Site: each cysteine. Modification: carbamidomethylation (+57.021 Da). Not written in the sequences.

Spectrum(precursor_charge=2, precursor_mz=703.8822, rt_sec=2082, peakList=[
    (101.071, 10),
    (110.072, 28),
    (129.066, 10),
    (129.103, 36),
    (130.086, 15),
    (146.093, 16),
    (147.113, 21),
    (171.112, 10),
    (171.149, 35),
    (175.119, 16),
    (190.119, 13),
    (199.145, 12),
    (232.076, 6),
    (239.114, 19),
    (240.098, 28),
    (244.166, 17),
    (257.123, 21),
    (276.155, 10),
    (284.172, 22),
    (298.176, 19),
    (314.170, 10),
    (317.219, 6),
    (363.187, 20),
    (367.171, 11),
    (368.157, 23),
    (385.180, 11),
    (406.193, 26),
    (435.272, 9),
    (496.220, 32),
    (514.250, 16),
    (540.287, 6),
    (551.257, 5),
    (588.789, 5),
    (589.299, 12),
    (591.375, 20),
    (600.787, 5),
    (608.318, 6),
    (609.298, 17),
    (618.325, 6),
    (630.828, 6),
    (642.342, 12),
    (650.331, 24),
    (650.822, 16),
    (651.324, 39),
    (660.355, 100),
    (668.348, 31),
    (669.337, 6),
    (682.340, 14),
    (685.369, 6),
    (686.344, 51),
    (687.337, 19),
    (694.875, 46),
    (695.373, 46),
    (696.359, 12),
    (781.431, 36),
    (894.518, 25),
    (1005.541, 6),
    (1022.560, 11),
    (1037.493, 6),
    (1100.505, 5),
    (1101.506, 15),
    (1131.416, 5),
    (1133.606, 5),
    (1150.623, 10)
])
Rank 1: QQQQLIQQQHK [0.85] / QQQQLLQQQHK [0.15]
Share of listed intensity explained: 49%
Bond coverage: 8 of 10
Observed mass: 1405.750 Da
Order taken from the database: none
Marked peaks for the first candidate:
m/z 147.113: y1 +K
m/z 284.172: y2 +H
m/z 540.287: y4 +QQ
m/z 668.348: y5 +Q
m/z 781.431: y6 +I
m/z 894.518: y7 +L
m/z 1022.560: y8 +Q
m/z 1150.623: y9 +Q
m/z 257.123: b2 +QQ
m/z 385.180: b3 +Q
m/z 630.828: b10²⁺
m/z 129.103: y1-H2O
m/z 130.086: y1-NH3
m/z 651.324: y5-NH3
m/z 1005.541: y8-NH3
m/z 1133.606: y9-NH3
m/z 239.114: b2-H2O
m/z 240.098: b2-NH3
m/z 367.171: b3-H2O
m/z 368.157: b3-NH3
m/z 496.220: b4-NH3
m/z 608.318: b5-H2O
m/z 609.298: b5-NH3
m/z 101.071: a1
m/z 694.875: precursor-H2O²⁺
m/z 695.373: precursor-NH3²⁺
m/z 110.072: H immonium

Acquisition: The sample is from Homo sapiens. The sample: material: cell line; strain: KURAMOCHI. Protein cleavage by trypsin. Precursors were fragmented using HCD.